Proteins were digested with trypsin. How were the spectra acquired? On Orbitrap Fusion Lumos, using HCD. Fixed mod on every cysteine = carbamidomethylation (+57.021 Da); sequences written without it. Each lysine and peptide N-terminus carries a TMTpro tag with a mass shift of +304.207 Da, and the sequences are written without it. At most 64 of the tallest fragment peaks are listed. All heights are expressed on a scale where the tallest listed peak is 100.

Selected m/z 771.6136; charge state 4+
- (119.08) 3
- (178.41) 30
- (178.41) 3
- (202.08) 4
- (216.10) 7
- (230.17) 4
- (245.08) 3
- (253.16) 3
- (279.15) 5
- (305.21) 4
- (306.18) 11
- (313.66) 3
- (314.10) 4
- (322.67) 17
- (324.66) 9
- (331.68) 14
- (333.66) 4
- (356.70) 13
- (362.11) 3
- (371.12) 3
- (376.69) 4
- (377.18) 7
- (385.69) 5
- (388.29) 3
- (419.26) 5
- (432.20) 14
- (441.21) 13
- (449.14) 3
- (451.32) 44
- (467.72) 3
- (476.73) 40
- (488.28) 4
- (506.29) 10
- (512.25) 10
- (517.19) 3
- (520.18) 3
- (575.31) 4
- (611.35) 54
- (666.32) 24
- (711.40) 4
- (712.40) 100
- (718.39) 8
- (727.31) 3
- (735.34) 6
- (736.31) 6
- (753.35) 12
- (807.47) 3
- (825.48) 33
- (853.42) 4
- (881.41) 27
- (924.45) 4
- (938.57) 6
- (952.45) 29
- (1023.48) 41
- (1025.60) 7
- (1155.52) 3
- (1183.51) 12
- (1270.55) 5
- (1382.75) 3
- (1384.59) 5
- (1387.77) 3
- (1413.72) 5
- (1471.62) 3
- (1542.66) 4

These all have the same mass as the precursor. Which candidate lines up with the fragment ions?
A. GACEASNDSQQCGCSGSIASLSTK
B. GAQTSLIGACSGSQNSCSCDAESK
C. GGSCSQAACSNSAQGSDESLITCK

C

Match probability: 99%
Peak identities:
451.32  y1 +K
611.35  y2 +C
306.18  y2++
712.40  y3 +T
356.70  y3++
825.48  y4 +I
938.57  y5 +L
1025.60  y6 +S
1413.72  y10
419.26  b2 +GG
506.29  b3 +S
666.32  b4 +C
753.35  b5 +S
881.41  b6 +Q
952.45  b7 +A
1023.48  b8 +A
1183.51  b9 +C
1270.55  b10 +S
1384.59  b11 +N
1471.62  b12 +S
1542.66  b13 +A
807.47  y4-H2O
488.28  b3-H2O
735.34  b5-H2O
853.42  a6
924.45  a7
1155.52  a9
202.08  internal SN
216.10  internal SQ
245.08  internal DE
362.11  internal CSN
449.14  internal CSNS
305.21  tag ion